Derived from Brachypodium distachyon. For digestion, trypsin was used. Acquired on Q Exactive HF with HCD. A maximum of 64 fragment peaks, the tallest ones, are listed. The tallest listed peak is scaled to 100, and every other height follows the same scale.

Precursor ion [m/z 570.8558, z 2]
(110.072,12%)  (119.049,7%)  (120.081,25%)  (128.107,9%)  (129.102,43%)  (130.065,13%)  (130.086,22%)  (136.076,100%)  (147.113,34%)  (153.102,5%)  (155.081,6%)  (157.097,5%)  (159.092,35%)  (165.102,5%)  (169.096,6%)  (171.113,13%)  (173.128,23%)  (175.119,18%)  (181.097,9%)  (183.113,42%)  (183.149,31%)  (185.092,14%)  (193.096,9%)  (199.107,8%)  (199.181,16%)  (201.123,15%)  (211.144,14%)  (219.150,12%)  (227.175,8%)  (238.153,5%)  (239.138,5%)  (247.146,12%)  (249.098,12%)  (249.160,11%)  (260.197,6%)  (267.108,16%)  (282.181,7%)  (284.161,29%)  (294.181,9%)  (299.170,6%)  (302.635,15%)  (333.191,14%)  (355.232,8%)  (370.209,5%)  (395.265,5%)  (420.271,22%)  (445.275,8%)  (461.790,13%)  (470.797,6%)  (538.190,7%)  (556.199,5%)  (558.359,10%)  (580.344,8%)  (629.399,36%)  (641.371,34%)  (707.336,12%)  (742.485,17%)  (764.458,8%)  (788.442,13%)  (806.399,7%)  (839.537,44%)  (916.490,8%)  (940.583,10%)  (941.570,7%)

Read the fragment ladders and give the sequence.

Since the precursor at m/z 570.8558 has charge 2+, its neutral mass is 1139.697 Da.

Take water plus a proton (19.018) as the start and read the y series from the C-terminus:
y1 147.113: +128.095 = K
y2 260.197: +113.084 = L/I
y4 445.275: +185.078 = a gap that could be A + N, or G + Q
y5 558.359: +113.084 = L/I
y6 629.399: +71.040 = A
y7 742.485: +113.086 = L/I
y8 839.537: +97.052 = P
y9 940.583: +101.046 = T
Interval from the last y ion to the full peptide (MH+): 200.12 = a gap that could be L/I + S, or T + V

Putting the steps together: <gap 200.12>TPLAL<gap 185.078>LK. This is not a full sequence. Leu and Ile weigh the same, so both are written L.

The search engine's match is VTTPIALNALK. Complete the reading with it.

VT weighs 200.116, for the gap of 200.12.
NA weighs 185.080, for the gap of 185.078.
The whole peptide comes to 1139.691 Da, against 1139.697 measured.

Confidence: 0.99
Fragment ions:
147.113 → y1
260.197 → y2
445.275 → y4
558.359 → y5
629.399 → y6
742.485 → y7
839.537 → y8
420.271 → y8++
940.583 → y9
470.797 → y9++
201.123 → b2
129.102 → y1-H2O
130.086 → y1-NH3
461.790 → y9-H2O++
183.113 → b2-H2O
284.161 → b3-H2O
173.128 → a2
282.181 → internal-PIA
299.170 → internal-ALN
370.209 → internal-ALNA
395.265 → internal-PIAL
580.344 → internal-PIALNA